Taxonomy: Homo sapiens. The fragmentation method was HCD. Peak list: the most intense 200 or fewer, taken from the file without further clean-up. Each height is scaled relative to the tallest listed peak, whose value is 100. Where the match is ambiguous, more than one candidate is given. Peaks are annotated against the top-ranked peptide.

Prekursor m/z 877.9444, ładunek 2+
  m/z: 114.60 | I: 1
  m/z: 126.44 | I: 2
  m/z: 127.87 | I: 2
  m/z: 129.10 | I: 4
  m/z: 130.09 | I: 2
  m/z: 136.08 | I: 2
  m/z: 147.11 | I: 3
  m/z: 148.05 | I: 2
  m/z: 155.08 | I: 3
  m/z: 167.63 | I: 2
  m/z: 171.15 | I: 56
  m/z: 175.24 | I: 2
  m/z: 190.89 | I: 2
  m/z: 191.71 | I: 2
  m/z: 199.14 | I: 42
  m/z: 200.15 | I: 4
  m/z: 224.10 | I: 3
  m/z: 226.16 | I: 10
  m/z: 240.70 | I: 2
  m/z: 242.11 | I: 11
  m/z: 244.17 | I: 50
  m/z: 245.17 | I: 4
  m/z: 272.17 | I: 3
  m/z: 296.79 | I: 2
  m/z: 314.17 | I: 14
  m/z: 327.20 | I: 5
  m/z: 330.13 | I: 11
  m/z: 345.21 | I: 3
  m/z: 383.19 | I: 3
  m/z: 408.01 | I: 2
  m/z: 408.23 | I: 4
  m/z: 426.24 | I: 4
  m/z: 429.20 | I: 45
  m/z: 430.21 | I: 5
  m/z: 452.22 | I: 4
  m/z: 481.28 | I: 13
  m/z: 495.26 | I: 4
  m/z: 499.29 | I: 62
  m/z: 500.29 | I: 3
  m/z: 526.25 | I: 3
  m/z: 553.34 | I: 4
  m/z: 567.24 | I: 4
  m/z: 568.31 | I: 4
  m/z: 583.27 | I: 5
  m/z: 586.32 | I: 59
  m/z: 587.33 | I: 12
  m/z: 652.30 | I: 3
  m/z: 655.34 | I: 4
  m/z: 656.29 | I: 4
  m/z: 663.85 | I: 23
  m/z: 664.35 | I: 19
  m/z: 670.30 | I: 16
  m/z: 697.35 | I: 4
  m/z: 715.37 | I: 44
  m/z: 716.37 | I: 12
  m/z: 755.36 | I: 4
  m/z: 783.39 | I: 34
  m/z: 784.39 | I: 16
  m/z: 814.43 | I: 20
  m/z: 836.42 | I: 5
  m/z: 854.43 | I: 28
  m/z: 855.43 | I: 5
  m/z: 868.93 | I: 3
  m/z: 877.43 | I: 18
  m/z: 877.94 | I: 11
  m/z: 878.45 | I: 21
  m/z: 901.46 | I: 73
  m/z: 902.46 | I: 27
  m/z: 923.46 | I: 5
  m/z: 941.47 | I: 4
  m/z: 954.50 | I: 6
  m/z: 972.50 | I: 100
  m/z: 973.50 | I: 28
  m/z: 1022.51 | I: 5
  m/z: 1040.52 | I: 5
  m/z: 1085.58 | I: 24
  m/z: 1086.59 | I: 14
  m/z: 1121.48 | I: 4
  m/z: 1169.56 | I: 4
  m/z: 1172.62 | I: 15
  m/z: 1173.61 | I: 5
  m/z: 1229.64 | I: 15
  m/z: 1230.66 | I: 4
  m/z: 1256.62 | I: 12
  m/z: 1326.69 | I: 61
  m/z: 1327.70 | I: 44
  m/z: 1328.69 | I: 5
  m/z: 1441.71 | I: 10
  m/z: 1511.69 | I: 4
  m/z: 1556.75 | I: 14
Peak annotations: 147.11 -> y1; 244.17 -> y2; 345.21 -> y3; 499.29 -> y5; 586.32 -> y6; 715.37 -> y7; 814.43 -> y8; 901.46 -> y9; 972.50 -> y10; 1085.58 -> y11; 1172.62 -> y12; 1229.64 -> y13; 1326.69 -> y14; 663.85 -> y14++; 1441.71 -> y15; 1556.75 -> y16; 199.14 -> b2; 314.17 -> b3; 429.20 -> b4; 526.25 -> b5; 583.27 -> b6; 670.30 -> b7; 783.39 -> b8; 854.43 -> b9; 941.47 -> b10; 1040.52 -> b11; 1169.56 -> b12; 129.10 -> y1-H2O; 130.09 -> y1-NH3; 226.16 -> y2-H2O; 327.20 -> y3-H2O; 481.28 -> y5-H2O; 568.31 -> y6-H2O; 697.35 -> y7-H2O; 655.34 -> y14-NH3++; 652.30 -> b7-H2O; 836.42 -> b9-H2O; 1022.51 -> b11-H2O; 171.15 -> a2; 877.94 -> precursor++; 155.08 -> internal PG; 224.10 -> internal PGS-H2O; 242.11 -> internal PGS; 330.13 -> internal VDD; 426.24 -> internal PGSLA; 200.15 -> b2 iso1; 245.17 -> y2 iso1; 430.21 -> b4 iso1; 500.29 -> y5 iso1; 587.33 -> y6 iso1; 664.35 -> y14++ iso1; 716.37 -> y7 iso1; 784.39 -> b8 iso1; 855.43 -> b9 iso1; 878.45 -> precursor++ iso1; 902.46 -> y9 iso1; 973.50 -> y10 iso1; 1086.59 -> y11 iso1; 1327.70 -> y14 iso1; 1328.69 -> y14 iso2
Candidate sequences:
1) VVDDPGSLASVESPGTPK 99%
Elemental formula: C75H123N19O29
Theoretical neutral mass: 1753.8734 Da
Matched intensity: 91%
Backbone bonds with an ion: 15 of 17
Source protein: Mitotic interactor and substrate of PLK1 (MISP, Q8IVT2)
Residues whose order the peaks leave open: P14-G15